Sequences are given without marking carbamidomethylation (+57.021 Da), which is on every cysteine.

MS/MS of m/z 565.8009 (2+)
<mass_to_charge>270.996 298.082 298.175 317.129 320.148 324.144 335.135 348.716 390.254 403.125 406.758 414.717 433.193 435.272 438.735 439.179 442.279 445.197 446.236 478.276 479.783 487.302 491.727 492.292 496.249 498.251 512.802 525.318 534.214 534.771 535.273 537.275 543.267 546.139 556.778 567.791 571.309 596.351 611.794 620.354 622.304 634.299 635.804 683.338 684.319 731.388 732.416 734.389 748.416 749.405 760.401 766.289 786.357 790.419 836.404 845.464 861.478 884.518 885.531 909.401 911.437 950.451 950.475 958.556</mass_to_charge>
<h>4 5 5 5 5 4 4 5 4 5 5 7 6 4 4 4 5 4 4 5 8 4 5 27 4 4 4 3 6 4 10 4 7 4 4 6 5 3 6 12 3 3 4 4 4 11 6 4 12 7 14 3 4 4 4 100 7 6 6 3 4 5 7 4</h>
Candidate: GDLPQQGFIR (confidence 99%)
Molecular formula: C50H79N15O15
Precursor mass error: -0.7 ppm
Share of listed intensity explained: 41%
Species: Brucella abortus
Observed mass: 1129.587 Da
Labelled peaks:
y3 +FIR	435.272
y4 +G	492.292
y5 +Q	620.354
y6 +Q	748.416
y7 +P	845.464
y8 +L	958.556
y8^2	479.783
y6-NH3	731.388
y7-NH3^2	414.717

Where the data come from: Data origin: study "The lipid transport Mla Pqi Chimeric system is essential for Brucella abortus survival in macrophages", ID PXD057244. Organism(s): Brucella abortus. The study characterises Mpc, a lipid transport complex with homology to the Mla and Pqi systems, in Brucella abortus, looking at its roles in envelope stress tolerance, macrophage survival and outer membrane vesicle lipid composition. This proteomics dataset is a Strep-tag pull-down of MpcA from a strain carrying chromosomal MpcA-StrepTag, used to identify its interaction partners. Sample conditions: material: cell lysate; extract: Strep-tag affinity pull-down of MpcA (MagStrep XT beads). Proteolytic enzyme: trypsin. The instrument used was timsTOF Pro.